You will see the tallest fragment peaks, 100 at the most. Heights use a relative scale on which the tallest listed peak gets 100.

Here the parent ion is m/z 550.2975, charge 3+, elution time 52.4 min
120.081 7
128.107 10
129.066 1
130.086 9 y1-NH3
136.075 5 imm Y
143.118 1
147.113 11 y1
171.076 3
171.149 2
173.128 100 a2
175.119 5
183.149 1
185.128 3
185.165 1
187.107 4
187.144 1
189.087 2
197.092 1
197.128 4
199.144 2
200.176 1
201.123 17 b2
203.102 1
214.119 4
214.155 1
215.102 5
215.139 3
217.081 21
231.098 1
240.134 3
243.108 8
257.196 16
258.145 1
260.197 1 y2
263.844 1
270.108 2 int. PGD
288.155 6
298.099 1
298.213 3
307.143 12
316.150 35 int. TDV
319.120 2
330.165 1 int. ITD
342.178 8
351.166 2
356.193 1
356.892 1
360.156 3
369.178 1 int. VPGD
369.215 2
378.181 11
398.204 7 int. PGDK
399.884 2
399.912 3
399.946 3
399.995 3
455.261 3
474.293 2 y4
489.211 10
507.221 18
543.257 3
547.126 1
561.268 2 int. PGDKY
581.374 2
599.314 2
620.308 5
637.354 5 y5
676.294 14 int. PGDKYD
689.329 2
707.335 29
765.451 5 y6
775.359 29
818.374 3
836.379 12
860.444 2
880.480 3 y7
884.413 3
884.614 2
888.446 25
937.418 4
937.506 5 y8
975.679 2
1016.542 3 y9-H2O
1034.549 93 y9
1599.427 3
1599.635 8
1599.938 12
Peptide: SITDVVPGDKYDVLK (0.99)
Modified residues: none | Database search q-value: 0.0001
Likely interfering peptide: VNQIGSLTESIEAC(+57.02)K [z=3] - b2 214.12, y2 307.14, b3 342.18, y3 378.18, b4 455.26, y4 507.22, b6 599.31, y5 620.31, y6 707.34, y7 836.38

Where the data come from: Species of origin: Schistosoma mansoni. Conditions of this sample: material: esophageal fragment of adult worm; time: adult, 45 days after mouse infection. Proteins were cut into peptides with trypsin. Acquisition was done on Q Exactive HF.